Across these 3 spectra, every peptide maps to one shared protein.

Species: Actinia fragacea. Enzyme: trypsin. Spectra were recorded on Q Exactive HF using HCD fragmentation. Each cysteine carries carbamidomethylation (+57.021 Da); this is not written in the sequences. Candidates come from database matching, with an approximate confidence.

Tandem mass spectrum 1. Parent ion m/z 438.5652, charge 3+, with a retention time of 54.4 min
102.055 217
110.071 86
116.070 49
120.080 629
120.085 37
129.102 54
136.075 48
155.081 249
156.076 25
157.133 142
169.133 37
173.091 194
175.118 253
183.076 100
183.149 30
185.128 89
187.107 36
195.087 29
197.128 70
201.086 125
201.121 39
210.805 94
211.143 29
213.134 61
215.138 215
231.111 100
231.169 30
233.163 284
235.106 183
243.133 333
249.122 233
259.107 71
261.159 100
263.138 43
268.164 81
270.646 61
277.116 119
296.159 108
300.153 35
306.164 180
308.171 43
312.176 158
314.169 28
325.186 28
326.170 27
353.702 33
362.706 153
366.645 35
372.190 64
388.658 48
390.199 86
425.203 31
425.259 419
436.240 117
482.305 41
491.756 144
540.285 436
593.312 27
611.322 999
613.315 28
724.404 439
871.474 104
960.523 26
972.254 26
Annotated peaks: y5 at 611.322, imm. F at 120.080, y6 at 724.404, y4 at 540.285, y3 at 425.259, int. LE at 243.133, int. FL-CO at 233.163, y1 at 175.118, int. EF-CO at 249.122, a1 at 102.055, int. LE-CO at 215.138, a2 at 173.091, y5(2+) at 306.164, y2 at 312.176, y6(2+) at 362.706, y8-H2O(2+) at 491.756, int. AL-CO at 157.133, b2 at 201.086, int. EF at 277.116, y7(2+) at 436.240, b3-H2O at 296.159, y7 at 871.474, int. FL at 261.159, b2-H2O at 183.076, int. AL at 185.128, imm. H at 110.071, int. LEF at 390.199, int. EF-H2O at 259.107, int. LEF-H2O at 372.190, y4(2+) at 270.646, y3(2+) at 213.134, int. LAD at 300.153, y6-H2O(2+) at 353.702, b4-H2O at 425.203, b3 at 314.169, y5-H2O at 593.312
Putative peptide: EALEFLADLHR - 99%

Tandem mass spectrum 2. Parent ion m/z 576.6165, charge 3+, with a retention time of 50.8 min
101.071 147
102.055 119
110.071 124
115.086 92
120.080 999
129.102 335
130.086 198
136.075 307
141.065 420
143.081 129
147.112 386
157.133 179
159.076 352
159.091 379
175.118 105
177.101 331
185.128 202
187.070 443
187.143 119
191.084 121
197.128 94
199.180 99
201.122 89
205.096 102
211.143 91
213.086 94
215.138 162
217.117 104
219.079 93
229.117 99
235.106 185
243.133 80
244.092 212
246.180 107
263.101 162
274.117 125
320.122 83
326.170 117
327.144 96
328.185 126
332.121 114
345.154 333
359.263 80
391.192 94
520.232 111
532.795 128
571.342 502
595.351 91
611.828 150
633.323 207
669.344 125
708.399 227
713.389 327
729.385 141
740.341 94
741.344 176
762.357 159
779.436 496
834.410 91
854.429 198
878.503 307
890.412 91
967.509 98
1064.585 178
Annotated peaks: imm. F at 120.080, y5 at 571.342, y7 at 779.436, b2 at 187.070, y1 at 147.112, imm. W at 159.091, a2 at 159.076, y1-H2O at 129.102, int. GTW at 345.154, int. GF-CO at 177.101, y8 at 878.503, y6 at 708.399, b3 at 244.092, y1-NH3 at 130.086, int. FD-CO at 235.106, y9 at 1064.585, int. FD at 263.101, y11(2+) at 611.828, y9(2+) at 532.795, int. DLV at 328.185, y12(2+) at 669.344, imm. H at 110.071, int. PDL at 326.170, y2 at 246.180, int. GF at 205.096, int. DL at 229.117, int. GTW-H2O at 327.144, int. PD at 213.086, int. DL-CO at 201.122, int. DGF at 320.122, y3 at 359.263
Putative peptide: ADGFDGTWVAHPDLVK - 99%

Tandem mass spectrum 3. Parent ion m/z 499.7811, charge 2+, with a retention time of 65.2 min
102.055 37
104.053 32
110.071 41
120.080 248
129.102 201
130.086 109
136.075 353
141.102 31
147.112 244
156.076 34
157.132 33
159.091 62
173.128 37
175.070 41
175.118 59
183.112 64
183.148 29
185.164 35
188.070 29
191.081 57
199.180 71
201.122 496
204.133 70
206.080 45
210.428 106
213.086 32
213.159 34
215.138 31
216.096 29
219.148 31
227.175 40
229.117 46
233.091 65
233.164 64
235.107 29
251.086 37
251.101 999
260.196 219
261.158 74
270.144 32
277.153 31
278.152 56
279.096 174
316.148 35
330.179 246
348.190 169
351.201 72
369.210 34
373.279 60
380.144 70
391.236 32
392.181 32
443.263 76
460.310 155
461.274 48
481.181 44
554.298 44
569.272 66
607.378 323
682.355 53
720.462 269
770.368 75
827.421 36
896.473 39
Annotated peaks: a2 at 251.101, int. SI at 201.122, imm. Y at 136.075, y5 at 607.378, y6 at 720.462, imm. F at 120.080, int. IFS-H2O at 330.179, y1 at 147.112, y2 at 260.196, y1-H2O at 129.102, b2 at 279.096, int. IFS at 348.190, y4 at 460.310, y1-NH3 at 130.086, int. IF at 261.158, int. II-CO at 199.180, int. IF-CO at 233.164, int. SI-H2O at 183.112, y3 at 373.279, int. IFSI at 461.274, int. II at 227.175, int. SI-CO at 173.128, b3 at 392.181, int. YI at 277.153, int. FS at 235.107
Putative peptide: DYIFSIIK - 99%

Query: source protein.
Malate synthase (LOC116307235, A0A6P8J861, Actinia tenebrosa).

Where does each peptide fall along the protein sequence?
EALEFLADLHR (90-100), DYIFSIIK (337-344), ADGFDGTWVAHPDLVK (418-433).

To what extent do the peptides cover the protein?
Residues covered: 35; residues in the protein: 593; coverage: 6%.